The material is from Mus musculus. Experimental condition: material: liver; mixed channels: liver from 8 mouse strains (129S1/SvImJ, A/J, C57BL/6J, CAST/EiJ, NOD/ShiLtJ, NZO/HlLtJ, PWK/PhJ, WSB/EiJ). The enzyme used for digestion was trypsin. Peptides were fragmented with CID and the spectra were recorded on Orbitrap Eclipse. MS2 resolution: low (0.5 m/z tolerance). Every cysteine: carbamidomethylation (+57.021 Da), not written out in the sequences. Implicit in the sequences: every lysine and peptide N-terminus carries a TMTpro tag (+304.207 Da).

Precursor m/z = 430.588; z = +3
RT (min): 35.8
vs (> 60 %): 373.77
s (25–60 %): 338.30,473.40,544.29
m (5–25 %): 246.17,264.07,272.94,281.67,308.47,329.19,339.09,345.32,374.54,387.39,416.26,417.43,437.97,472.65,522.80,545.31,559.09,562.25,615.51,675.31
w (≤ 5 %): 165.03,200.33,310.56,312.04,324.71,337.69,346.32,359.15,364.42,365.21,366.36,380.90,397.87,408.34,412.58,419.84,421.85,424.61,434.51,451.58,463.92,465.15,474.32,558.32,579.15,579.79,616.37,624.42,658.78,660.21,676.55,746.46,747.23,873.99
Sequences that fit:
1. EQLAQAVAR	99%
Modifications: only the fixed ones; Calculated monoisotopic mass: 1288.7424 Da; Bond coverage: 7 of 8; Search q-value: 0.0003; Species: Mus musculus; Residues the ladder does not order: E1-Q2
Assignments: b4^2 at 373.77, y5 at 544.29, b3^2 at 338.30, b6^2 at 473.40, y4 at 416.26, y3 at 345.32, b3 at 675.31, b2 at 562.25, y6 at 615.51, y2 at 246.17, b2^2 at 281.67, y6^2 at 308.47, y4 13C at 417.43, b7^2 at 522.80, b5^2 at 437.97, y5^2 at 272.94, b4 at 746.46, b8^2 at 558.32, y6 13C at 616.37